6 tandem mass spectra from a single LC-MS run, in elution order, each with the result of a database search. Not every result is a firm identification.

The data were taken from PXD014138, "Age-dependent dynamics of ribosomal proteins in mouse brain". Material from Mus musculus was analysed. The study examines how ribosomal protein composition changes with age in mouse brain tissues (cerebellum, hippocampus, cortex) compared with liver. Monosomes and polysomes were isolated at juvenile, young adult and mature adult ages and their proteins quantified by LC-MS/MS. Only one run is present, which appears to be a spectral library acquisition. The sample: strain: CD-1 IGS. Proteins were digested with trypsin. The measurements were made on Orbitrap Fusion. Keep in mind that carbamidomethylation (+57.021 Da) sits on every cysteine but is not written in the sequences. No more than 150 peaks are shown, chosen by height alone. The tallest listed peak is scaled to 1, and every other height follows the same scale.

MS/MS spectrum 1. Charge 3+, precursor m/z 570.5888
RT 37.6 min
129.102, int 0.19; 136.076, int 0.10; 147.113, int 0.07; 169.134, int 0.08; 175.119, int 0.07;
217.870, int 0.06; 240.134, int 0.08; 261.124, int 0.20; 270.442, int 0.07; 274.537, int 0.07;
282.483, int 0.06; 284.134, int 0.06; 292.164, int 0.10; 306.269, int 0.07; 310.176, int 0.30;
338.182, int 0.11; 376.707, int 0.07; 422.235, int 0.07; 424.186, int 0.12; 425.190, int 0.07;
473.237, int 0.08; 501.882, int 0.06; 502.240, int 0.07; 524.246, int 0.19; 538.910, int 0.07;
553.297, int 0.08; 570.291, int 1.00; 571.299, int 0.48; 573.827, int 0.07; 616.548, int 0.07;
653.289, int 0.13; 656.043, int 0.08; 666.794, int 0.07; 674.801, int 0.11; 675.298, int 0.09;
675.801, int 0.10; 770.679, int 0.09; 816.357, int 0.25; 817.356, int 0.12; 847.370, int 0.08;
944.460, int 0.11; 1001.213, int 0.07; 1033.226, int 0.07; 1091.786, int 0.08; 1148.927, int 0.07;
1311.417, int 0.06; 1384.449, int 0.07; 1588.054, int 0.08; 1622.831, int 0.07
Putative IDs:
#1 M[+15.9949]TIM[+15.9949]EQKYEGEYR | 0.99
Formula: C72H112N18O26S2
Protein: ATP-binding cassette sub-family D member 3 (Abcd3, P55096)
Location: 254-266
Observed mass: 1708.745 Da
Explained peaks:
mz,ion
816.357,y6
524.246,y4
653.289,y5
817.356,y6 13C
674.801,y10(2+)
338.182,y2
675.801,y10(2+) 13C2
136.076,immonium Y
675.298,y10(2+) 13C
175.119,y1

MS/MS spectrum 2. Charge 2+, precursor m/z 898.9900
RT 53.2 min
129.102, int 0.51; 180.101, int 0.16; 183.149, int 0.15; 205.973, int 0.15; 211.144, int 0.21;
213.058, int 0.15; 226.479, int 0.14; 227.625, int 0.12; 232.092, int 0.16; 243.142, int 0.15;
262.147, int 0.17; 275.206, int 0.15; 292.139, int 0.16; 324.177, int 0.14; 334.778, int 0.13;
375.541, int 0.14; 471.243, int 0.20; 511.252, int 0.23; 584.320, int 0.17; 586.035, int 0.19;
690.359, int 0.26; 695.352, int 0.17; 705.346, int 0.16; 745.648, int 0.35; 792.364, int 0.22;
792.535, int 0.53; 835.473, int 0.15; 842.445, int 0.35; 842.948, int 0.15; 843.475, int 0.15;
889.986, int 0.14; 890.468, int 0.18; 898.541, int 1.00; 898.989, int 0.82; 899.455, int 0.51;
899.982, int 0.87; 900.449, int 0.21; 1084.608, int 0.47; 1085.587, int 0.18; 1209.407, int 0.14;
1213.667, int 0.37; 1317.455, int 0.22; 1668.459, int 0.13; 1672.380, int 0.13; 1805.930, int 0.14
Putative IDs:
#1 LPMNKEWPANLDLKK | 0.90
Formula: C82H133N21O22S
Protein: Carbamoyl-phosphate synthase [ammonia], mitochondrial (Cps1, Q8C196)
Location: 827-841
Observed mass: 1795.965 Da
Explained peaks:
mz,ion
898.989,precursor(2+)
129.102,y1-H2O
1084.608,y9
1213.667,y10
842.445,y14(2+)
511.252,int. PANLD
211.144,b2
890.468,precursor-NH3(2+)
584.320,b5
695.352,b6-H2O
705.346,b12(2+)
183.149,a2
275.206,y2
842.948,y14(2+) 13C
324.177,b3-H2O
889.986,precursor-H2O(2+)

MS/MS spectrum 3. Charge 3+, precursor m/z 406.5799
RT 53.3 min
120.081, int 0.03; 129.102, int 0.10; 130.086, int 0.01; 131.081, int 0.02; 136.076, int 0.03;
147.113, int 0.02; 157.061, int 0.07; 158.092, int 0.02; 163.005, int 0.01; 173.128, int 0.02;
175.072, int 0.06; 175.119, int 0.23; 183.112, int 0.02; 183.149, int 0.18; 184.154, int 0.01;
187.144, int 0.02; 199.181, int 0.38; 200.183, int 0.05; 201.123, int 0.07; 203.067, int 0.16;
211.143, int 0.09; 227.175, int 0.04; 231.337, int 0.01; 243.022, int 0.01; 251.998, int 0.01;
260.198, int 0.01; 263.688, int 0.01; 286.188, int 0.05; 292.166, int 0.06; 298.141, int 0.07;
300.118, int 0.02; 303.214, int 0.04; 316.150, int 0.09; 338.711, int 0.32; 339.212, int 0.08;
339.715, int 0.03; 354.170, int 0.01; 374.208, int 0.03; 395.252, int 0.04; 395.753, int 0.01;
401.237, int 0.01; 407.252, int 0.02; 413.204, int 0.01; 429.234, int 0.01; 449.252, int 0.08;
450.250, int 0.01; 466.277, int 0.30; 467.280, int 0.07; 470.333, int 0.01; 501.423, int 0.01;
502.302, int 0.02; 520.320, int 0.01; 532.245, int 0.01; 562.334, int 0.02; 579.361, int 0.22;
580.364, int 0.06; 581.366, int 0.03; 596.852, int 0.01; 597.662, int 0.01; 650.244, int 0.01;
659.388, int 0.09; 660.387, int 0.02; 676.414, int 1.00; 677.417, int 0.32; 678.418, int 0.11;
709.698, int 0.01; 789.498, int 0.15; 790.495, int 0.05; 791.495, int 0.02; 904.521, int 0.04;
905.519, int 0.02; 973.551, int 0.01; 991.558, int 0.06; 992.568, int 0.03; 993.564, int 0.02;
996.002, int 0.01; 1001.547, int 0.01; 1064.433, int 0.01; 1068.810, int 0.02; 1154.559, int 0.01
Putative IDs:
#1 LISDLPIYKR | 0.70
#2 LISDLPLYKR | 0.25
The I/L forms fit the peaks equally well.
Observed mass: 1216.718 Da
Explained peaks for the first candidate:
mz,ion
676.414,y5
199.181,a2
677.417,y5 13C
338.711,y5(2+)
466.277,y3
175.119,y1
579.361,y4
183.149,int. LP-CO
203.067,int. SD
789.498,y6
678.418,y5 13C2
211.143,int. LP
316.150,int. ISD
659.388,y5-NH3
449.252,y3-NH3
339.212,y5(2+) 13C
298.141,int. ISD-H2O
467.280,y3 13C
201.123,int. IS
991.558,y8
175.072,int. SD-CO
292.166,int. YK
580.364,y4 13C
790.495,y6 13C
286.188,y2-NH3
200.183,a2 13C
395.252,y6(2+)
303.214,y2
227.175,b2
904.521,y7
992.568,y8 13C
136.076,immonium Y
374.208,int. PIY
339.715,y5(2+) 13C2
581.366,y4 13C2
173.128,int. IS-CO
993.564,y8 13C2
562.334,y4-NH3
158.092,y1-NH3
183.112,int. IS-H2O
502.302,int. PIYK
791.495,y6 13C2
660.387,y5-NH3 13C
905.519,y7 13C
401.237,a4
395.753,y6(2+) 13C
413.204,int. SDLP
973.551,y8-H2O
429.234,b4
184.154,int. LP-CO 13C

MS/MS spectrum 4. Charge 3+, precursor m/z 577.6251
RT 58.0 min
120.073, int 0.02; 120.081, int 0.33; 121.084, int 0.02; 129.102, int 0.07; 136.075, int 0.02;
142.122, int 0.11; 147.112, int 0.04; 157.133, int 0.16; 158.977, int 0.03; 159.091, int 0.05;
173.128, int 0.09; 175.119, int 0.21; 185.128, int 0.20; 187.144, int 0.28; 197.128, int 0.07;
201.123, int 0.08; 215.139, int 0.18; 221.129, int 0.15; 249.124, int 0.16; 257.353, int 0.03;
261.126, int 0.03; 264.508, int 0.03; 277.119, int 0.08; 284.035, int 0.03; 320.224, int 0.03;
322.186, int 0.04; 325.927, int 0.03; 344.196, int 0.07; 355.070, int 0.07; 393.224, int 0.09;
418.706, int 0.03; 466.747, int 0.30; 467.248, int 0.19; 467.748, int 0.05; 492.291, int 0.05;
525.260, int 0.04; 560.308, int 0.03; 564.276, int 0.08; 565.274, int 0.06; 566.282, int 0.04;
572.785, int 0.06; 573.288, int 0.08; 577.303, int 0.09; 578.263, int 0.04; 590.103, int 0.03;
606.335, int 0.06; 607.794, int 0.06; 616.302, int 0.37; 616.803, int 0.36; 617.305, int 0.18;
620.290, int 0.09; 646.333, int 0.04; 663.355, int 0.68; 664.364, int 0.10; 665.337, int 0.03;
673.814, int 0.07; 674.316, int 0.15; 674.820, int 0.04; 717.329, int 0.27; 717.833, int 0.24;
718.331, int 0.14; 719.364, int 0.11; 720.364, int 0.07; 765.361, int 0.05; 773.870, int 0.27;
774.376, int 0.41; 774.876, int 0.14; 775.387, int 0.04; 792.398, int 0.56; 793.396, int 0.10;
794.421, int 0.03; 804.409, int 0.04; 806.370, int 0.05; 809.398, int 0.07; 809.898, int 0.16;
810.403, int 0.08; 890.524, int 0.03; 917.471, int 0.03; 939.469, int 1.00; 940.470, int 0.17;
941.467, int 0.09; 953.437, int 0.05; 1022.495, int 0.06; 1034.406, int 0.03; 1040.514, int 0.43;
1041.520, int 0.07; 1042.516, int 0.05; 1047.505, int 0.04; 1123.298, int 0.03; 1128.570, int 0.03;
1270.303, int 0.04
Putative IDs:
#1 LALSDSPDGRPGGFWR | 0.99
Formula: C77H115N23O23
Protein: Voltage-gated potassium channel KCNC1 (Kcnc1, P15388)
Location: 155-170
Observed mass: 1729.853 Da
Explained peaks:
mz,ion
774.376,y14(2+) 13C
616.302,y11(2+)
616.803,y11(2+) 13C
120.081,immonium F
466.747,y8(2+)
773.870,y14(2+)
717.329,y13(2+)
717.833,y13(2+) 13C
175.119,y1
185.128,b2
467.248,y8(2+) 13C
617.305,y11(2+) 13C2
157.133,a2
774.876,y14(2+) 13C2
718.331,y13(2+) 13C2
719.364,y6
573.288,y10(2+) 13C
564.276,y10-NH3(2+)
809.398,y15(2+)
673.814,y12(2+)
720.364,y6 13C
572.785,y10(2+)
607.794,y11-NH3(2+)
765.361,y14-NH3(2+)
467.748,y8(2+) 13C2
159.091,immonium W
1047.505,y9
121.084,immonium F 13C

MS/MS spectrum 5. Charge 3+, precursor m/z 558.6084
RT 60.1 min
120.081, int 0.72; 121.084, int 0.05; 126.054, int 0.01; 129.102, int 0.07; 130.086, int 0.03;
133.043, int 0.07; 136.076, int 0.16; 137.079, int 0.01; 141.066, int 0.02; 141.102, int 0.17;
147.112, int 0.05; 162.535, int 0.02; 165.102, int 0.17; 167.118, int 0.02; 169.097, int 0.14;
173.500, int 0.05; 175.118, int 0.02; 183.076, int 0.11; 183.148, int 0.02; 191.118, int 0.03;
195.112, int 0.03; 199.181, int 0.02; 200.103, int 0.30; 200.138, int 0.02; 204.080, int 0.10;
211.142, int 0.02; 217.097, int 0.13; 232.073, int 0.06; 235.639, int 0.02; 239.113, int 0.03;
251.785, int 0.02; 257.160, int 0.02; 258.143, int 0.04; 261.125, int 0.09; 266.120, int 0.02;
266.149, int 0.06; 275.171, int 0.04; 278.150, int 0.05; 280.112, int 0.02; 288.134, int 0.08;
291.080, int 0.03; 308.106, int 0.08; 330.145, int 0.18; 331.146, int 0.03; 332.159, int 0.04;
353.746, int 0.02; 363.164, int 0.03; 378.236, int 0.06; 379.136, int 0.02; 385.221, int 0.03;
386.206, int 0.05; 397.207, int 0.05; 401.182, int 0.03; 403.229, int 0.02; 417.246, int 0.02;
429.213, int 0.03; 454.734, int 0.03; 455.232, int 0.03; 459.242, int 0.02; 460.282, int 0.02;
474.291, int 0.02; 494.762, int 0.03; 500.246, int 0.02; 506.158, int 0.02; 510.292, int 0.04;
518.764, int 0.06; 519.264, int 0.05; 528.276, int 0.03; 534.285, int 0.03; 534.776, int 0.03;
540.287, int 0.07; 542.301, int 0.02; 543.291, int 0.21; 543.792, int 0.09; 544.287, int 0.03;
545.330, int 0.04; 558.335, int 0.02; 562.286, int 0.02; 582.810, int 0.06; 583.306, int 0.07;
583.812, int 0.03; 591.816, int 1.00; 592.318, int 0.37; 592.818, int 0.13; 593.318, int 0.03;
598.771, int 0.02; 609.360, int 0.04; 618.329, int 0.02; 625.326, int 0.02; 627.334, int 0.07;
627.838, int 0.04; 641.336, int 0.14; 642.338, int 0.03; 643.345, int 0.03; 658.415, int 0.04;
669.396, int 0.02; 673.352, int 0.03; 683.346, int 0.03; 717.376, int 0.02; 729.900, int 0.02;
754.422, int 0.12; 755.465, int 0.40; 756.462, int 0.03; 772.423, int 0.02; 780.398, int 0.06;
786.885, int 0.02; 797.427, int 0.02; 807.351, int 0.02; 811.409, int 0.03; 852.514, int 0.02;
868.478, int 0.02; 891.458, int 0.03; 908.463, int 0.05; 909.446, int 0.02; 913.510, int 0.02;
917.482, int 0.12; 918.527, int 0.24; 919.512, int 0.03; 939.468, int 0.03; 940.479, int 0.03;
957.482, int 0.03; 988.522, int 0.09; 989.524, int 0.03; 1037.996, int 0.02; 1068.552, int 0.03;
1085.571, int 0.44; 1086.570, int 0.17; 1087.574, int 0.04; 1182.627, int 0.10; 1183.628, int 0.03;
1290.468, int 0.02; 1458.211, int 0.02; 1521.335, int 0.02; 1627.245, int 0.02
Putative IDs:
#1 [+42.0106]-AFCAPPAYLTHQQK | 0.99
Formula: C76H112N20O21S
Protein: NADH dehydrogenase [ubiquinone] 1 beta subcomplex subunit 9 (Ndufb9, Q9CQJ8)
Location: 2-15
Observed mass: 1672.803 Da
Explained peaks:
mz,ion
591.816,y10(2+)
120.081,immonium F
1085.571,y9
592.318,y10(2+) 13C
543.291,y9(2+)
1086.570,y9 13C
141.102,int. AP-CO
136.076,immonium Y
169.097,int. AP
641.336,y5
592.818,y10(2+) 13C2
917.482,y7
754.422,y6
1182.627,y10
204.080,int. CA-CO
543.792,y9(2+) 13C
261.125,b2
988.522,y8
308.106,int. FC
133.043,immonium C(cam)
627.334,y11(2+)
583.306,y10-NH3(2+)
540.287,y4
129.102,y1-H2O
232.073,int. CA
582.810,y10-H2O(2+)
266.149,int. APP
147.112,y1
121.084,immonium F 13C
386.206,y3-NH3
627.838,y11(2+) 13C
258.143,y2-NH3
332.159,int. PAY
1087.574,y9 13C2
275.171,y2
593.318,y10(2+) 13C3
1068.552,y9-NH3
583.812,y10-NH3(2+) 13C
1183.628,y10 13C
642.338,y5 13C
429.213,int. PPAY
239.113,int. TH
385.221,y3-H2O
534.285,y9-H2O(2+)
534.776,y9-NH3(2+)
195.112,int. PP
989.524,y8 13C
683.346,int. PAYLTH
130.086,y1-NH3
494.762,y8(2+)
643.345,int. PPAYLT
459.242,y7(2+)
257.160,y2-H2O
280.112,int. FC-CO
403.229,y3
618.329,y11-H2O(2+)
167.118,int. PP-CO
137.079,immonium Y 13C
Looks chimeric with: AQYPIADLVK/2 at m/z 559.32, with b2 200.103, b3 363.164, y4 474.291, y5 545.330, y6 658.415, y7 755.465, y8 918.527

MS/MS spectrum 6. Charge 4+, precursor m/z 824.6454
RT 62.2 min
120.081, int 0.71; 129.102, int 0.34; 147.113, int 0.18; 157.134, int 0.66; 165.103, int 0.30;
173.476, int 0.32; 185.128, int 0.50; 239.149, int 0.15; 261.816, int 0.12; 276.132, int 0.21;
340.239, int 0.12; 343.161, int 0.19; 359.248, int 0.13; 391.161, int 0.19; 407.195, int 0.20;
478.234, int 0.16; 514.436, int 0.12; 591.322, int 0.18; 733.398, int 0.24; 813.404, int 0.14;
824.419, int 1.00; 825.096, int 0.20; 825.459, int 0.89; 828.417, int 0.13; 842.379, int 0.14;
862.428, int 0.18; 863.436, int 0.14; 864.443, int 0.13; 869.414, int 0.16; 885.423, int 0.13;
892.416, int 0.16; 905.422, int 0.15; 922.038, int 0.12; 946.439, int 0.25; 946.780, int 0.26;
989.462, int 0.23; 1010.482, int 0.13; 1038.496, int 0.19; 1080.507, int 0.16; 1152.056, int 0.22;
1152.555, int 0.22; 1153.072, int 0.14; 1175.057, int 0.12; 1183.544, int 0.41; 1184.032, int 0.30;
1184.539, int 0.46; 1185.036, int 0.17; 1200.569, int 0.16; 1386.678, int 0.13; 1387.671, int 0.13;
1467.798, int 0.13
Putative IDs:
#1 ALFQDVQKPSQDEWGKTQEAM[+15.9949]EAALAMEK | 0.90
Formula: C142H223N37O49S2
Observed mass: 3294.552 Da
Explained peaks:
mz,ion
120.081,immonium F
157.134,a2
185.128,b2
1183.544,y21(2+)
129.102,y1-H2O
733.398,y7
276.132,int. FQ
407.195,y3
391.161,int. FQD
343.161,int. QDV
147.113,y1
862.428,y8
591.322,y5
1080.507,y10
478.234,y4
905.422,y16(2+)
863.436,y8 13C
864.443,y8 13C2